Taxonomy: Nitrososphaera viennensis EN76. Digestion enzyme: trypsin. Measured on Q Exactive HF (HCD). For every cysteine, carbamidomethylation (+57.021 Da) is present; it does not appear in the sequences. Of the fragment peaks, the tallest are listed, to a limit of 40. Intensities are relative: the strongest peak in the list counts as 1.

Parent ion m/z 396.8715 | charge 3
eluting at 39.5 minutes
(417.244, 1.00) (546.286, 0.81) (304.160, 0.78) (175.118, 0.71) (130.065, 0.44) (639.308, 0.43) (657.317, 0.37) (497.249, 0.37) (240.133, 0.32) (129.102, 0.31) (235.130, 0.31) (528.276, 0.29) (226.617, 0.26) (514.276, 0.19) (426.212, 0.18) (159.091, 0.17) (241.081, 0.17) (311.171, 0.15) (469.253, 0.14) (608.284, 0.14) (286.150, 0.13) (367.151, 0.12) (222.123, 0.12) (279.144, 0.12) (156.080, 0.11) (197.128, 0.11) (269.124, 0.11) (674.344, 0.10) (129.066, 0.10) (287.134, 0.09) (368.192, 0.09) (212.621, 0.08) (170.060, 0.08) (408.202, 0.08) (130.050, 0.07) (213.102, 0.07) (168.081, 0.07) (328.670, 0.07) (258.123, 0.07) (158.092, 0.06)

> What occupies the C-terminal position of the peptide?
Arginine [R].

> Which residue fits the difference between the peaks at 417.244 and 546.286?
With a residue mass of 129.043, glutamate (E) matches the gap of 129.042.

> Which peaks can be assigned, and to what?
175.12 [y1 +R], 304.16 [y2 +E], 417.24 [y3 +L], 546.29 [y4 +E], 674.34 [y5 +Q], 158.09 [y1-NH3], 286.15 [y2-H2O], 287.13 [y2-NH3], 528.28 [y4-H2O], 657.32 [y5-NH3], 328.67 [y5-H2O^2+], 240.13 [b2-H2O], 426.21 [b3-H2O], 497.25 [b4-H2O], 258.12 [int. WA], 514.28 [int. KWAQ], 159.09 [immonium W]

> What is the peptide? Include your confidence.
EKWAQELER [confident]